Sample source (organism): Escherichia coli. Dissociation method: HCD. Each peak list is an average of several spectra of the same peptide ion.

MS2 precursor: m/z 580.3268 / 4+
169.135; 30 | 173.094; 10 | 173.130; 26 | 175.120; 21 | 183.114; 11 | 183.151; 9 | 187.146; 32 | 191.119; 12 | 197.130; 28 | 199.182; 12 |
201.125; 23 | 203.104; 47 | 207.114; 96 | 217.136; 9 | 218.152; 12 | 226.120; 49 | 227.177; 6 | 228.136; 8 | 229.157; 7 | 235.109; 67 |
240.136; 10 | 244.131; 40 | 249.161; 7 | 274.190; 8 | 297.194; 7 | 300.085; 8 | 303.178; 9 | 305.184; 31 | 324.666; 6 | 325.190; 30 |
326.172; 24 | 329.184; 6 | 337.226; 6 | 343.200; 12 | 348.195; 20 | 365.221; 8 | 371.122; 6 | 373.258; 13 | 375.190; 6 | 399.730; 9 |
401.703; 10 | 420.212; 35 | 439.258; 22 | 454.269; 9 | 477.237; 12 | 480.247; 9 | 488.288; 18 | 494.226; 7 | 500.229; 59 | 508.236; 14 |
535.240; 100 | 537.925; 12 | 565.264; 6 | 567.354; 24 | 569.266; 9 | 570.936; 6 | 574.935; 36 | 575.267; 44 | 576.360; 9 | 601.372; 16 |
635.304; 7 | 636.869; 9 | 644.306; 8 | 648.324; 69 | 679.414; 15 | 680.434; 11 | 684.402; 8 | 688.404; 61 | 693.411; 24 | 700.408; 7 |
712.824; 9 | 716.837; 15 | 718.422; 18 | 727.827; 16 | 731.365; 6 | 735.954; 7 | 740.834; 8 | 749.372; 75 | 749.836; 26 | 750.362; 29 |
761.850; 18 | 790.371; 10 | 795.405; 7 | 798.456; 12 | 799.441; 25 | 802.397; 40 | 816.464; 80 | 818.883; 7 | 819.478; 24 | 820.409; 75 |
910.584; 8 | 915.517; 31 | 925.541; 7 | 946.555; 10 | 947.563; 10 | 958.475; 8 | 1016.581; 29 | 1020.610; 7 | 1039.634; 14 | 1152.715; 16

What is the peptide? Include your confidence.
AYLEKLTKPVELIATLDDSAK - high

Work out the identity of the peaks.
201.125: y2-NH3+; 207.114: a2+; 218.152: y2+; 235.109: b2+; 305.184: y3+; 324.666: y6++; 326.172: internal PVE; 348.195: b3+; 375.190: y7++; 401.703: y8-H2O++; 420.212: y4+; 439.258: internal PVEL; 454.269: internal KPVE; 477.237: b4+; 535.240: y5+; 636.869: b11++; 648.324: y6+; 684.402: b12-H2O++; 693.411: b12++; 700.408: b6-H2O+; 718.422: b6+; 731.365: y7-H2O+; 749.372: y7+; 802.397: y8-H2O+; 820.409: y8+; 947.563: b8+

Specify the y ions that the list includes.
y2, y3, y4, y5, y6, y7 and y8.

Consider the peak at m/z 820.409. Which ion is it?
m/z: 820.409 | Ion: y8+ | Description: the last 8 residues (ATLDDSAK), charge 1+

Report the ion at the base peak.
Assignment for m/z 535.240: y5+, i.e. the last 5 residues (DDSAK), charge 1+.

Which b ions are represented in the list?
b2, b3, b4, b6, b8, b11 and b12.